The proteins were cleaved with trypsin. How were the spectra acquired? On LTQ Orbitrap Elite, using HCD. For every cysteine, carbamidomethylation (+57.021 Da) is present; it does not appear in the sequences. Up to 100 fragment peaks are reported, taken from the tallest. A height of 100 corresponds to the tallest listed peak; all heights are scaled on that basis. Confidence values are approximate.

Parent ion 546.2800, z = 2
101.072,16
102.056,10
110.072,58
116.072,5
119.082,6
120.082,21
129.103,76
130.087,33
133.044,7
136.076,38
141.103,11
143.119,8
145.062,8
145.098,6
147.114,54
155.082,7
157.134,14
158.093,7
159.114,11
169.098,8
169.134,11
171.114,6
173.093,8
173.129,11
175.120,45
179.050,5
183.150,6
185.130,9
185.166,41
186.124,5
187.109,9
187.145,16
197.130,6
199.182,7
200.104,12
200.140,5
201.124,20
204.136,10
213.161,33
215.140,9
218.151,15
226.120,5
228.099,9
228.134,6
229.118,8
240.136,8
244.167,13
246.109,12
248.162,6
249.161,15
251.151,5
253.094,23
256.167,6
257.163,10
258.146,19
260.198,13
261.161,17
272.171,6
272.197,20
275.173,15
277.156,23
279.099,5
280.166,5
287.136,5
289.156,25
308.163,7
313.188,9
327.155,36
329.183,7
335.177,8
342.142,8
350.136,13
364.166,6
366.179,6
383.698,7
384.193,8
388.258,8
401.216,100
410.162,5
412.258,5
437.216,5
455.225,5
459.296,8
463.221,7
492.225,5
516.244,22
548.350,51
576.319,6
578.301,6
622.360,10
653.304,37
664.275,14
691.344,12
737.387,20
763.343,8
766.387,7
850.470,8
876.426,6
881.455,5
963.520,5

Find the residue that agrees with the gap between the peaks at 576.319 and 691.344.
With a residue mass of 115.027, aspartate (D) matches the gap of 115.025.

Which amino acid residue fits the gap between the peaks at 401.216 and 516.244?
Measured gap 115.028 versus residue mass 115.027: a match to aspartate (D).

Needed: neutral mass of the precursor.
Applying (m/z − 1.00728) × 2 yields 1090.545 Da.

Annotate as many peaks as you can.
[(401.216, "y3"), (110.072, "Imm-H"), (175.120, "y1"), (653.304, "y5"), (327.155, "y5^2+"), (516.244, "y4"), (101.072, "Imm-Q"), (691.344, "b6"), (102.056, "Imm-E"), (384.193, "y3-NH3"), (158.093, "y1-NH3"), (308.163, "b3-H2O"), (766.387, "y6"), (383.698, "y6^2+"), (576.319, "b5"), (366.179, "int IHD"), (287.136, "y2-NH3")]

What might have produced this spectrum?
- [Gln->pyro-Glu]-QTLIHDPER	0.99

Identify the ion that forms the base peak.
m/z 401.216 is assigned as y3, that is, the last 3 residues (PER), charge 1+.